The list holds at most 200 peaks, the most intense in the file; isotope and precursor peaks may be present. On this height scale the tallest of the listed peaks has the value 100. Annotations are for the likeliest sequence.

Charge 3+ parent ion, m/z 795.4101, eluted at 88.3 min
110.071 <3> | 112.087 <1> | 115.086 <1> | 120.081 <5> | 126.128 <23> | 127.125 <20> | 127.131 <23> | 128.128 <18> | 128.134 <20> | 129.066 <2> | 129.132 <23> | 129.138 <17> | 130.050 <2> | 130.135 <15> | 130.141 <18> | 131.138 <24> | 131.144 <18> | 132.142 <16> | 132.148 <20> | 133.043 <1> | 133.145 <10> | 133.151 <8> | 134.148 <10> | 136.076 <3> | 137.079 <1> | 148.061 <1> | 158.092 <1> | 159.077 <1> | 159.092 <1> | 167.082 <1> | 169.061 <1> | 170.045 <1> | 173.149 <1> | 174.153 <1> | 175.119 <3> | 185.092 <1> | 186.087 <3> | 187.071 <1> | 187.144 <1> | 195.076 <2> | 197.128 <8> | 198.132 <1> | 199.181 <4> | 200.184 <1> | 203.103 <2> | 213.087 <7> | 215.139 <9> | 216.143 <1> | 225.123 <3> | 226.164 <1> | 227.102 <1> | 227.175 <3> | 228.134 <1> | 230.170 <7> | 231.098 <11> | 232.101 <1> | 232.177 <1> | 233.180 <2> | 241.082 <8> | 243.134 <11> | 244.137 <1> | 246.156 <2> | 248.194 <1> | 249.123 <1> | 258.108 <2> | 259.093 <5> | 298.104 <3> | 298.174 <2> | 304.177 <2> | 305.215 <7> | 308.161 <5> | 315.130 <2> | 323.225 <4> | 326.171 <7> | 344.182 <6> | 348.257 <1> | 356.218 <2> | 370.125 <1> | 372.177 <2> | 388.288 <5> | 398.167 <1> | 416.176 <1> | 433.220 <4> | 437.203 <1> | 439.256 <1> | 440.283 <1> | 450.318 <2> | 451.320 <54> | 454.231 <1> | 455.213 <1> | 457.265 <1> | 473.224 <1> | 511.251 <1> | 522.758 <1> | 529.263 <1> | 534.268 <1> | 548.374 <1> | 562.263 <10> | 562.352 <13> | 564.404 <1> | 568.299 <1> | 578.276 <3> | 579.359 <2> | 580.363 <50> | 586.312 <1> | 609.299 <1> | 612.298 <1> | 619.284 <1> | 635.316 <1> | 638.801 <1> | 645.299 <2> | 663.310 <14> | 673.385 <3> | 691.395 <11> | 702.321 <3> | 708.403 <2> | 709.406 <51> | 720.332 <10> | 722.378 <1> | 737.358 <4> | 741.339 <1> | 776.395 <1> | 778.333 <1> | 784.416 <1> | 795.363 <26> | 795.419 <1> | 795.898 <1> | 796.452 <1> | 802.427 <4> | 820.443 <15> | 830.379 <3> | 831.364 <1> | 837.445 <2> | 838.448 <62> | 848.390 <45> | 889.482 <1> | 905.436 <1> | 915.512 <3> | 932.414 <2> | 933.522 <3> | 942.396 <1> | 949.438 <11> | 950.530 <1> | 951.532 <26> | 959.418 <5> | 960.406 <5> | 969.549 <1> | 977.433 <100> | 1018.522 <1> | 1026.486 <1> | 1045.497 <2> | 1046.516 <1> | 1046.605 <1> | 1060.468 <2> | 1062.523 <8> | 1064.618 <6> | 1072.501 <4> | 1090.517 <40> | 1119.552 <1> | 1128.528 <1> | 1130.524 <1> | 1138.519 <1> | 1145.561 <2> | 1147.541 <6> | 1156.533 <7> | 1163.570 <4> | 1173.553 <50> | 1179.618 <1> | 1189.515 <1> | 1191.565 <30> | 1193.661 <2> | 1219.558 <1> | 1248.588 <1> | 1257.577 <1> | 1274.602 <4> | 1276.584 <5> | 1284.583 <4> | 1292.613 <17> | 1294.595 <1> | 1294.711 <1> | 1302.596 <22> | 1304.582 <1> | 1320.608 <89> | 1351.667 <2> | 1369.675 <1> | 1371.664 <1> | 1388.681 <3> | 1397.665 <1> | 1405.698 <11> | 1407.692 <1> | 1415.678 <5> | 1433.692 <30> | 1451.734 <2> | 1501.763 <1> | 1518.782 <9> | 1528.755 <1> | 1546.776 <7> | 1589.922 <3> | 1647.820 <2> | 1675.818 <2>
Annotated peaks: 451.320 [y1 +K[+304.2071]], 226.164 [y1^2+], 580.363 [y2 +E], 709.406 [y3 +E], 838.448 [y4 +E], 951.532 [y5 +L], 1064.618 [y6 +L], 1193.661 [y7 +E], 1294.711 [y8 +T], 304.177 [b2 +RF], 433.220 [b3 +E], 562.263 [b4 +E], 663.310 [b5 +T], 720.332 [b6 +G], 848.390 [b7 +Q], 977.433 [b8 +E], 1090.517 [b9 +L], 1191.565 [b10 +T], 1320.608 [b11 +E], 1433.692 [b12 +L], 1546.776 [b13 +L], 1675.818 [b14 +E], 562.352 [y2-H2O], 691.395 [y3-H2O], 820.443 [y4-H2O], 933.522 [y5-H2O], 1046.605 [y6-H2O], 645.299 [b5-H2O], 702.321 [b6-H2O], 830.379 [b7-H2O], 831.364 [b7-NH3], 959.418 [b8-H2O], 960.406 [b8-NH3], 1072.501 [b9-H2O], 1173.553 [b10-H2O], 1302.596 [b11-H2O], 1415.678 [b12-H2O], 1528.755 [b13-H2O], 534.268 [a4], 635.316 [a5], 949.438 [a8], 1062.523 [a9], 1163.570 [a10], 1292.613 [a11], 1405.698 [a12], 1518.782 [a13], 1647.820 [a14], 158.092 [internal-GQ-CO], 159.077 [internal-TG], 186.087 [internal-GQ], 187.144 [internal-LT-CO], 197.128 [internal-LT-H2O], 199.181 [internal-LL-CO], 203.103 [internal-ET-CO], 213.087 [internal-ET-H2O], 215.139 [internal-LT], 225.123 [internal-EL-H2O], 227.175 [internal-LL], 231.098 [internal-ET], 241.082 [internal-EE-H2O], 243.134 [internal-EL], 258.108 [internal-QE], 259.093 [internal-EE], 315.130 [internal-GQE], 326.171 [internal-ELT-H2O], 344.182 [internal-ELT], 356.218 [internal-ELL], 372.177 [internal-LEE], 416.176 [internal-ETGQ], 457.265 [internal-LTEL], 473.224 [internal-ELTE], 112.087 [imm R-NH3], 120.081 [imm F], 305.215 [tag ion], 126.128 [tag reporter], 127.125 [tag reporter], 127.131 [tag reporter], 128.128 [tag reporter], 128.134 [tag reporter], 129.132 [tag reporter], 129.138 [tag reporter], 130.135 [tag reporter], 130.141 [tag reporter], 131.138 [tag reporter], 131.144 [tag reporter], 132.142 [tag reporter], 132.148 [tag reporter], 133.145 [tag reporter], 133.151 [tag reporter], 134.148 [tag reporter], 198.132 [internal-LT-H2O isotope], 200.184 [internal-LL-CO isotope], 216.143 [internal-LT isotope], 232.101 [internal-ET isotope], 244.137 [internal-EL isotope]
Candidate peptides:
- RFEETGQELTELLEEEK[+304.2071] - 99%
Chemical formula: C97[13C]7H167N23[15N]2O38; Explained intensity: 87%; Bond coverage: 15 of 16; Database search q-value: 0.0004; Source protein: ADP-ribosylation factor-like protein 3 (Arl3, P37996); Residues whose order the peaks leave open: R1-F2

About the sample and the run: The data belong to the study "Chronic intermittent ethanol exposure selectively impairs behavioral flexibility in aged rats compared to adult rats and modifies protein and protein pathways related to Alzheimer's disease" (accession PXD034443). Sample from Rattus norvegicus. Conditions of this sample: material: hippocampus; time: young adult (8 weeks old at start); tmt mix: ethanol gavage and water gavage rats; fraction: 4. The proteins had been digested by trypsin. Data acquired on Q Exactive HF.